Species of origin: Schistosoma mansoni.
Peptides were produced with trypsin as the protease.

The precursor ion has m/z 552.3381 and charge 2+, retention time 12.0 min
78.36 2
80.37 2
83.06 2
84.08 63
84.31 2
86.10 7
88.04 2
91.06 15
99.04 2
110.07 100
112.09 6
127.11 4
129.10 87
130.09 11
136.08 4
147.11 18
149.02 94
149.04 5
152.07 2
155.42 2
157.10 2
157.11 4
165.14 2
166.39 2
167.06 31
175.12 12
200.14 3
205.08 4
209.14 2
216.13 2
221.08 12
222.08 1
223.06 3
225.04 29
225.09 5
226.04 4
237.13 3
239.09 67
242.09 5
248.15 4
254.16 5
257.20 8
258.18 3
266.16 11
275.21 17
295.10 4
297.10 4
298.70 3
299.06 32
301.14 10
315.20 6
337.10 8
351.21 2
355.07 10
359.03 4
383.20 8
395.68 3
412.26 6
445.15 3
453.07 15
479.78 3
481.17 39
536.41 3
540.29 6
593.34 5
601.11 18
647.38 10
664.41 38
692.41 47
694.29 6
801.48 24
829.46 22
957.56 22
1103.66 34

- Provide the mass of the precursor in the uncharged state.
  It comes to 1102.662 Da, via (m/z − 1.00728) × 2.

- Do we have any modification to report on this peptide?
  The answer is no.

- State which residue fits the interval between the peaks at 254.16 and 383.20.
  Gap: 129.04 | Match: glutamate (E) | Residue mass: 129.04

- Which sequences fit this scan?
    RPEPIVHKK, secure

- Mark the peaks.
  84.08 is immonium K-NH3, 86.10 is immonium L/I, 110.07 is immonium H, 112.09 is immonium R-NH3, 129.10 is y(1)-H2O, 130.09 is y(1)-NH3, 147.11 is y(1), 237.13 is b(2)-NH3, 254.16 is b(2), 257.20 is y(2)-H2O, 258.18 is y(2)-NH3, 275.21 is y(2), 383.20 is b(3), 412.26 is y(3), 593.34 is b(5), 664.41 is a(6), 692.41 is b(6), 829.46 is b(7), 957.56 is b(8), 1103.66 is precursor